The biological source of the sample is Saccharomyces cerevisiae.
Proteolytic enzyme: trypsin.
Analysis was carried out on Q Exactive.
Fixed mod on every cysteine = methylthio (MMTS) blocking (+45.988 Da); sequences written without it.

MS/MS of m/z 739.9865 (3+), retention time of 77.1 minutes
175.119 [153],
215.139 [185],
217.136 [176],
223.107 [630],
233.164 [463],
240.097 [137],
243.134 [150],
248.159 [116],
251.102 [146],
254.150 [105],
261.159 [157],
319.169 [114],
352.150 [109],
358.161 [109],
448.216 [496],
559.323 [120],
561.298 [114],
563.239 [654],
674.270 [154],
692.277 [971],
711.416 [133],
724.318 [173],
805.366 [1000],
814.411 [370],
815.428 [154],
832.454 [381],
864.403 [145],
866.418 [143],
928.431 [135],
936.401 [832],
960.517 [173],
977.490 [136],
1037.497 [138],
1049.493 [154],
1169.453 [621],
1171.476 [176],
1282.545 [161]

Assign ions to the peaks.
175.119 [y1 +R], 319.169 [y3 +SG], 448.216 [y4 +E], 563.239 [y5 +D], 692.277 [y6 +E], 805.366 [y7 +L], 936.401 [y8 +M], 1049.493 [y9 +I], 251.102 [b2 +SY], 352.150 [b3 +T], 724.318 [b6 +DKE], 1169.453 [b11], 1282.545 [b12 +I], 674.270 [y6-H2O], 223.107 [a2], 215.139 [EI-CO internal], 243.134 [EI internal], 358.161 [DEI internal]

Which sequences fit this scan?
#1 SYTDKEGGSDEIMLEDESGR	99%